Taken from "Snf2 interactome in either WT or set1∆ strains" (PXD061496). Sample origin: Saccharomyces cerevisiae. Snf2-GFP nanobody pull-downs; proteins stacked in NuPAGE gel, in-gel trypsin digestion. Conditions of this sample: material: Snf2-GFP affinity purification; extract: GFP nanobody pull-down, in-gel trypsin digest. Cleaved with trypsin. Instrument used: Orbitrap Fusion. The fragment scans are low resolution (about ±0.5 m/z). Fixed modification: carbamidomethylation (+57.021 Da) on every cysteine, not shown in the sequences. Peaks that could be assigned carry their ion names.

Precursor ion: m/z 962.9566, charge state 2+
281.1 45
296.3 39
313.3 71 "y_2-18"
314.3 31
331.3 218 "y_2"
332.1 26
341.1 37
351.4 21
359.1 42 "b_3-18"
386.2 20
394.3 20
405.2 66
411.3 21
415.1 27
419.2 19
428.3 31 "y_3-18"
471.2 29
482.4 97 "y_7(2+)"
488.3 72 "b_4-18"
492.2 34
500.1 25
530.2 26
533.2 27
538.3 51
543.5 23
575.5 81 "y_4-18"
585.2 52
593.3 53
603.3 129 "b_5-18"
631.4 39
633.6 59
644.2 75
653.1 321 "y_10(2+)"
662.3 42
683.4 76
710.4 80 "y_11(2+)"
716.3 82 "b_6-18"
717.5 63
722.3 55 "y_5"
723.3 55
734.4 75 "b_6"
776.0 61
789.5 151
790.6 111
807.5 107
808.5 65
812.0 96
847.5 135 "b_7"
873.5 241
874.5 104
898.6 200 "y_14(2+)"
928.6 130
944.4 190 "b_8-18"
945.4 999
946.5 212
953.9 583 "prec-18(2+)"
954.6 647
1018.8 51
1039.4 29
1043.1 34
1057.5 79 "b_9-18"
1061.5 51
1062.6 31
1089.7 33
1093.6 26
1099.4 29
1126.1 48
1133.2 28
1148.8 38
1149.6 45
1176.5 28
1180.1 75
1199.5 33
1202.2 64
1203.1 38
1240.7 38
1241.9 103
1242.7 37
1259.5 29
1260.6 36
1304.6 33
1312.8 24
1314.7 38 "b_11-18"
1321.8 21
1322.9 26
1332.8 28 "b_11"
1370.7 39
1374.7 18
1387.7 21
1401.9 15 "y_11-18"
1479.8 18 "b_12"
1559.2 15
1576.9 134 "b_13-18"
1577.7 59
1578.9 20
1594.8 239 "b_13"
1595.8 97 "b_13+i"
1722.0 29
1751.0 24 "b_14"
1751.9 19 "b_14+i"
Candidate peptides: {"ESCEDILDLKEFDRR": 0.99}
Modified residues: only the fixed ones
Formula: C80H129N23O30S
Precursor mass error: -0.5 ppm
Backbone bonds with an ion: 11 of 14
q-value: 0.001
Protein: Regulator of Ty1 transposition protein 102 (RTT102, P53330)
Residues: 76-90